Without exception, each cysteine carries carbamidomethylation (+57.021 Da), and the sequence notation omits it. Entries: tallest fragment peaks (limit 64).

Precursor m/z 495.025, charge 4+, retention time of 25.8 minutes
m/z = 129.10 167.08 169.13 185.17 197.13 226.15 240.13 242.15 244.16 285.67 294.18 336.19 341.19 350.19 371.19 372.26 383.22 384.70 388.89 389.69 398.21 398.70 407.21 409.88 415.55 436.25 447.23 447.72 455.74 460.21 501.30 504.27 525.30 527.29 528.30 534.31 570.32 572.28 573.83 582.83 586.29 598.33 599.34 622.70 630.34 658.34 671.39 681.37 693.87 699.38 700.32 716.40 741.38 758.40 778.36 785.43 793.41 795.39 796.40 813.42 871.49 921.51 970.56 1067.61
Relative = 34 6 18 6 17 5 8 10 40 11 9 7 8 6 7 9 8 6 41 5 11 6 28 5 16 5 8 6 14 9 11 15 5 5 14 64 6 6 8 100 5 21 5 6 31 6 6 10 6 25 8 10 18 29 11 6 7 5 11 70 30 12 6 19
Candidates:
* LQREATNPPVIQEEKPK (very high)
Modifications: none
Chemical formula: C86H145N25O28
Theoretical neutral mass: 1976.0691 Da
Intensity explained: 79%
Backbone bonds with an ion: 13 of 16
Organism: Homo sapiens
Measured neutral mass: 1976.071 Da
Explained peaks: 244.16 [y2] | 372.26 [y3] | 501.30 [y4] | 630.34 [y5] | 758.40 [y6] | 871.49 [y7] | 436.25 [y7 2+] | 970.56 [y8] | 1067.61 [y9] | 534.31 [y9 2+] | 582.83 [y10 2+] | 388.89 [y10 3+] | 242.15 [b2] | 527.29 [b4] | 598.33 [b5] | 699.38 [b6] | 350.19 [b6 2+] | 813.42 [b7] | 407.21 [b7 2+] | 455.74 [b8 2+] | 504.27 [b9 2+] | 129.10 [y1-H2O] | 226.15 [y2-H2O] | 741.38 [y6-NH3] | 371.19 [y6-NH3 2+] | 525.30 [y9-H2O 2+] | 573.83 [y10-H2O 2+] | 681.37 [b6-H2O] | 341.19 [b6-H2O 2+] | 796.40 [b7-NH3] | 398.21 [b7-H2O 2+] | 398.70 [b7-NH3 2+] | 447.23 [b8-NH3 2+] | 671.39 [a6] | 785.43 [a7] | 169.13 [internal PV-CO] | 197.13 [internal PV] | 294.18 [internal PPV]

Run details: Sample: Homo sapiens. MS/MS fragmentation: HCD.